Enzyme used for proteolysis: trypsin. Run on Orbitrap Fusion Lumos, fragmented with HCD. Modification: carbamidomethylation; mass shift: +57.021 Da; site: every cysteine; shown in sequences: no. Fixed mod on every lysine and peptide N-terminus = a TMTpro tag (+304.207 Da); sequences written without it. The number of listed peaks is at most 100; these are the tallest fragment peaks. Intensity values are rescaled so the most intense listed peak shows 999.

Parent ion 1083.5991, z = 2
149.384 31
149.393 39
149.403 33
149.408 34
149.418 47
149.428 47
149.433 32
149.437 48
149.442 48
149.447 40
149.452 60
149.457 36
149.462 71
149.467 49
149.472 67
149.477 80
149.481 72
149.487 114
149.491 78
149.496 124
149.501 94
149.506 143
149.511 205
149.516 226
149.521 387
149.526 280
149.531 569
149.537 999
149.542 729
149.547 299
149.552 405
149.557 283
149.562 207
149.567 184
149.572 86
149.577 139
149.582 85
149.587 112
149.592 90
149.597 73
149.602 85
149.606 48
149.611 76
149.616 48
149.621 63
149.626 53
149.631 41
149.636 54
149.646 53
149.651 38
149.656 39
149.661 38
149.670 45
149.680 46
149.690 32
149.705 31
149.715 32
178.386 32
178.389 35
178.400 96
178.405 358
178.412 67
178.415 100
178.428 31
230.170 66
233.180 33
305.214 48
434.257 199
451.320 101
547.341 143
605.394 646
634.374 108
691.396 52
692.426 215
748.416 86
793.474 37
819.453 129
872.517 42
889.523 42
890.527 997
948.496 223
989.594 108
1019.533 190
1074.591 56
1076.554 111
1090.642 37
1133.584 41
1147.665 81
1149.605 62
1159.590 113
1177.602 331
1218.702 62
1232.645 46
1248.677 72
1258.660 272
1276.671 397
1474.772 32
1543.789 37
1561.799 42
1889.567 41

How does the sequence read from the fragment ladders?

The precursor m/z of 1083.5991 at charge 2+ translates to a neutral mass of 2165.184 Da.

Reading from the C-terminal end, the y series starts at water plus a proton (19.018):
y1 451.320: +432.302 = K(+304.21)
y3 605.394: +154.074 = possibly G + P (order not shown)
y4 692.426: +87.032 = S
y5 793.474: +101.048 = T
y6 890.527: +97.053 = P
y7 989.594: +99.067 = V
y8 1090.642: +101.048 = T
y9 1147.665: +57.023 = G
y10 1218.702: +71.037 = A
Mass difference, last y ion to MH+: 947.49 = an unresolved gap

b-ion ladder, read starting at the N-terminus, from a single proton (1.007):
b1 434.257: +433.250 = E with the terminal +304.21
b2 547.341: +113.084 = L/I
b3 634.374: +87.033 = S
b4 691.396: +57.022 = G
b5 748.416: +57.020 = G
b6 819.453: +71.037 = A
b7 948.496: +129.043 = E
b8 1019.533: +71.037 = A
b9 1076.554: +57.021 = G
b10 1177.602: +101.048 = T
b11 1276.671: +99.069 = V
b13 1474.772: +198.101 = possibly P + T (order not shown)
b14 1561.799: +87.027 = S
Difference between MH+ less water and the last b ion: 586.38 = an unresolved gap

Result: ELSGGAEAGTVPTS<gap 154.074>K, incomplete where a mass is shown. Each L may be isoleucine.

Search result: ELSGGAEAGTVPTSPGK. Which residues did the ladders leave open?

PG weighs 154.074, for the gap of 154.074.
Total: 2165.183 Da calculated, 2165.184 Da from the precursor.

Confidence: near certain
Fragment ions: 305.214 -> tag ion, 434.257 -> b1, 451.320 -> y1, 547.341 -> b2, 605.394 -> y3, 634.374 -> b3, 691.396 -> b4, 692.426 -> y4, 748.416 -> b5, 793.474 -> y5, 819.453 -> b6, 872.517 -> y6-18, 890.527 -> y6, 948.496 -> b7, 989.594 -> y7, 1019.533 -> b8, 1074.591 -> parent-18^2, 1076.554 -> b9, 1090.642 -> y8, 1147.665 -> y9, 1149.605 -> a10, 1159.590 -> b10-18, 1177.602 -> b10, 1218.702 -> y10, 1248.677 -> a11, 1258.660 -> b11-18, 1276.671 -> b11, 1474.772 -> b13, 1543.789 -> b14-18, 1561.799 -> b14